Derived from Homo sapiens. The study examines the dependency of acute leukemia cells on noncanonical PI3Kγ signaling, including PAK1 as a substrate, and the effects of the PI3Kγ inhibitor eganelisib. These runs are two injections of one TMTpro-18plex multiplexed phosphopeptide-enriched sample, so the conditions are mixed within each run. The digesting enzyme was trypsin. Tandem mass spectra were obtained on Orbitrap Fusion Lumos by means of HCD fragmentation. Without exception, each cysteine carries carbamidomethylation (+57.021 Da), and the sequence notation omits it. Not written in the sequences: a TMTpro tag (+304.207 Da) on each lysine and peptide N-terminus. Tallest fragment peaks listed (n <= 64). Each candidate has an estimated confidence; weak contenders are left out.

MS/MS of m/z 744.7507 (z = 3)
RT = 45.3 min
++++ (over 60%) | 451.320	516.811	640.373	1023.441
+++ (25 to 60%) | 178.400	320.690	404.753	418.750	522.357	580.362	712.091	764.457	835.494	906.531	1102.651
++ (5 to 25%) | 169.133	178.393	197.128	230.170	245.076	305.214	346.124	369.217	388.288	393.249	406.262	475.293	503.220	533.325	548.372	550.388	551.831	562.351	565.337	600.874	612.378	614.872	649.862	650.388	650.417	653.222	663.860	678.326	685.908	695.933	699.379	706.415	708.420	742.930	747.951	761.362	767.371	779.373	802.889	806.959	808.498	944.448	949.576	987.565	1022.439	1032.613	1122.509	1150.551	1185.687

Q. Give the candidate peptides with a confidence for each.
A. TPHPVLT(+79.97)PVAANQAK (high)

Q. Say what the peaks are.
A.
ion	m/z
y1	451.320
y2	522.357
y3	650.417
y4	764.457
y5	835.494
y6	906.531
y8	1102.651
y8 2+	551.831
b1	406.262
b3	640.373
b3 2+	320.690
b4 2+	369.217
b5 2+	418.750
b6	949.576
b6 2+	475.293
b9 2+	663.860
b10 2+	699.379
y9-H3PO4	1185.687
y12-H3PO4 2+	747.951
b7-H3PO4	1032.613
b7-H3PO4 2+	516.811
b8-H3PO4 2+	565.337
b9-H3PO4 2+	614.872
b10-H3PO4 2+	650.388
b11-H3PO4 2+	685.908
b12-H3PO4 2+	742.930
b13-H3PO4 2+	806.959
a3	612.378
precursor-H3PO4 3+	712.091
internal PV-CO	169.133
internal PV	197.128
cleaved tag	305.214

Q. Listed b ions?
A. b1, b3, b4, b5, b6, b9 and b10.

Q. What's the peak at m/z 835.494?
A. The signal at m/z 835.494 is annotated y5: the last 5 residues (ANQAK), charge 1+.

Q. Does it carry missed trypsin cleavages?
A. Zero.

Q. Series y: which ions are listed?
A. y1, y2, y3, y4, y5, y6 and y8.